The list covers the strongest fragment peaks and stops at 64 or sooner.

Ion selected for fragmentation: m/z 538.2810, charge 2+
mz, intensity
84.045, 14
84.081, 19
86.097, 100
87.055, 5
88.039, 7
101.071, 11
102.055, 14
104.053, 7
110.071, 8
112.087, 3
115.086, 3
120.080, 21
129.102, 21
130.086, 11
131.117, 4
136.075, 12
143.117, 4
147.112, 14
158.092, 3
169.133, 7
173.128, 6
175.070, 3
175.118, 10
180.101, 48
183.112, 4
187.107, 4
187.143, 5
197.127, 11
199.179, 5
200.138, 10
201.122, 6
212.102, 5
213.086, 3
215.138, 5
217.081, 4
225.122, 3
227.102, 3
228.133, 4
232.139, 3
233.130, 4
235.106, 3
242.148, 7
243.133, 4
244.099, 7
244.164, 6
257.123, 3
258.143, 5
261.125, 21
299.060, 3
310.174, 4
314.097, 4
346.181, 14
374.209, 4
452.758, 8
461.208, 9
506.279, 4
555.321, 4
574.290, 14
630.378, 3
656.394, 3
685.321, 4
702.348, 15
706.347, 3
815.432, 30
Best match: LM[Oxidation]LQIDNGR
Conf.: very strong
Chemical formula: C44H78N14O15S
Theoretical neutral mass: 1074.5492 Da
Mass error: -1.6 ppm
Share of listed intensity explained: 48%
Backbone bonds with an ion: 7 of 8
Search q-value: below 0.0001
Protein's organism: Sparus aurata
Observed mass: 1074.547 Da
Residues the ladder does not order: L1-M2
What each peak is: 175.118 y1; 232.139 y2; 346.181 y3; 461.208 y4; 574.290 y5; 702.348 y6; 815.432 y7; 261.125 b2; 374.209 b3; 158.092 y1-NH3; 685.321 y6-NH3; 197.127 b2-CH4SO; 233.130 a2; 506.279 precursor-CH4SO^2; 84.045 imm. Q-NH3; 86.097 imm. L/I; 87.055 imm. N; 88.039 imm. D; 101.071 imm. Q; 104.053 imm. M; 112.087 imm. R-NH3

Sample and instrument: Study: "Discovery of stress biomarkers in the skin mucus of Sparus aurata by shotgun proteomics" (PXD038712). This sample is of Sparus aurata origin. The sample: material: skin mucus; treatment: hypoxia. Proteolytic enzyme: trypsin. Measured on Q Exactive.